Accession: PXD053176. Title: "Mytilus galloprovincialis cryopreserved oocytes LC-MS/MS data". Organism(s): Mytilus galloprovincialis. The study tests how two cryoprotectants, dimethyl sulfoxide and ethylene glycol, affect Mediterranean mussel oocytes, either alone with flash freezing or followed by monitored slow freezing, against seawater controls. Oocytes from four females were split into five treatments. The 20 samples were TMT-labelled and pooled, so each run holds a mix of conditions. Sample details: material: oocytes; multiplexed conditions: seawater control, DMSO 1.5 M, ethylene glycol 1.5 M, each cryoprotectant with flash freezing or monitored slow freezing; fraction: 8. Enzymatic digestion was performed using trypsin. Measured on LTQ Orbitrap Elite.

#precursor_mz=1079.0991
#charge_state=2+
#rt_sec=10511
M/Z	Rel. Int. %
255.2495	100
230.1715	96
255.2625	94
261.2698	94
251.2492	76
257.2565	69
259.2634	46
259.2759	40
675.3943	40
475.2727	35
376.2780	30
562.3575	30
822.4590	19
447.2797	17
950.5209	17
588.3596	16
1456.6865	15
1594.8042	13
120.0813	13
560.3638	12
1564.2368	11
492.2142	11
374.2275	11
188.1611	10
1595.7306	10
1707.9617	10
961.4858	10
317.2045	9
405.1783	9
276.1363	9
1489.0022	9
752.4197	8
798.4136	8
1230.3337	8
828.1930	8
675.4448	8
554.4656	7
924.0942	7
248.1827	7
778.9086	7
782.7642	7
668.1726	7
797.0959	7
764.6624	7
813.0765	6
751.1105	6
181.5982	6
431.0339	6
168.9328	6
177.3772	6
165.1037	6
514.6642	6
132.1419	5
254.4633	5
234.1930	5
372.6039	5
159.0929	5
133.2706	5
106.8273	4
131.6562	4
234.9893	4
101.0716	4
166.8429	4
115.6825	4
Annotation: 376.2780 (y1 +K[TMT6plex]) | 562.3575 (y2 +W) | 675.4448 (y3 +L) | 317.2045 (b1 +[TMT6plex]-S) | 374.2275 (b2 +G) | 475.2727 (b3 +T) | 588.3596 (b4 +I) | 675.3943 (b5 +S) | 822.4590 (b6 +F) | 950.5209 (b7 +Q) | 447.2797 (a3) | 560.3638 (a4) | 405.1783 (int(FQE)) | 492.2142 (int(SFQE)) | 101.0716 (imm. Q) | 120.0813 (imm. F) | 159.0929 (imm. W) | 230.1715 (whole tag)
ID: [TMT6plex]-SGTISFQEFQQLWK[TMT6plex]
Est. probability: 99%
Mods: a TMT 6/10/11-plex tag on the N-terminus and a TMT 6/10/11-plex tag on K14; Molecular formula: C95[13C]8H155N21[15N]2O27; Error: +7.6 ppm; Matched intensity: 32%; Cleavages seen: 10 of 13; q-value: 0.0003; Taxon: Mytilus galloprovincialis; Neutral mass: 2156.184 Da